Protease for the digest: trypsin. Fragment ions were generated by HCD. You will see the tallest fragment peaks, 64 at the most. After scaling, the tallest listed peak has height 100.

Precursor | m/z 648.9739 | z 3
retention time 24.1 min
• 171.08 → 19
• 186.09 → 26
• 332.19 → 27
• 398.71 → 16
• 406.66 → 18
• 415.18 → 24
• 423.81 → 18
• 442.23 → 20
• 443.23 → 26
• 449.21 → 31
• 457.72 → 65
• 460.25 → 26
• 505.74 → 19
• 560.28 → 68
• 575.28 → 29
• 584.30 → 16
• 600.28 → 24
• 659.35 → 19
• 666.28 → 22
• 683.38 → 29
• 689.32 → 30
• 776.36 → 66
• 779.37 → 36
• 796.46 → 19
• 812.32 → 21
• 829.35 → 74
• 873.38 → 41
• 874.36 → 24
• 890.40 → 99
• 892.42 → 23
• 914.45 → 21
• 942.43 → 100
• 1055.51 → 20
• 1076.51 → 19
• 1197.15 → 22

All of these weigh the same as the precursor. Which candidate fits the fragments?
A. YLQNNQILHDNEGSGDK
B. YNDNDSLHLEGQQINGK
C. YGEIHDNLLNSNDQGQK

C, i.e. YGEIHDNLLNSNDQGQK.

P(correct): 99%
Fragment assignments:
QG internal	186.09
y3	332.19
b7-NH3++	406.66
b7++	415.18
y4-NH3	443.23
y4	460.25
y5	575.28
b5	600.28
y6	689.32
y7	776.36
b7-NH3	812.32
b7	829.35
y8-NH3	873.38
y8	890.40
b8	942.43
b9	1055.51